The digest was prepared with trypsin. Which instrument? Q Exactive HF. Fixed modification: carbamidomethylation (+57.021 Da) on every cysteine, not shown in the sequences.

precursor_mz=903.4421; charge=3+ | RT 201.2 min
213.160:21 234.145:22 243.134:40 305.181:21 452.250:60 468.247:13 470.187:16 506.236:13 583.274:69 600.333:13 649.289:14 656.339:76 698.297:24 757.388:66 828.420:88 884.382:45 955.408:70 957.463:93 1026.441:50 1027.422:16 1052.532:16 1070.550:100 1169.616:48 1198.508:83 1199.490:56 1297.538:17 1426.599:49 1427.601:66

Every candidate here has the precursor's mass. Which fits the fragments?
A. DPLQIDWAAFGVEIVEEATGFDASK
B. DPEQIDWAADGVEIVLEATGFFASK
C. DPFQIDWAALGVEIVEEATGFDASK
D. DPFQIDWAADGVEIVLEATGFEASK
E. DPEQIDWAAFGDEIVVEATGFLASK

Option B, DPEQIDWAADGVEIVLEATGFFASK.

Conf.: 98%
Peak assignments: 213.160 (IV internal), 234.145 (y2), 243.134 (EI internal), 305.181 (y3), 452.250 (y4), 468.247 (PEQI internal), 470.187 (b4), 583.274 (b5), 656.339 (y6), 698.297 (b6), 757.388 (y7), 828.420 (y8), 884.382 (b7), 955.408 (b8), 957.463 (y9), 1026.441 (b9), 1052.532 (y10-H2O), 1070.550 (y10), 1169.616 (y11), 1198.508 (b11), 1426.599 (b13), 1427.601 (b13 iso1)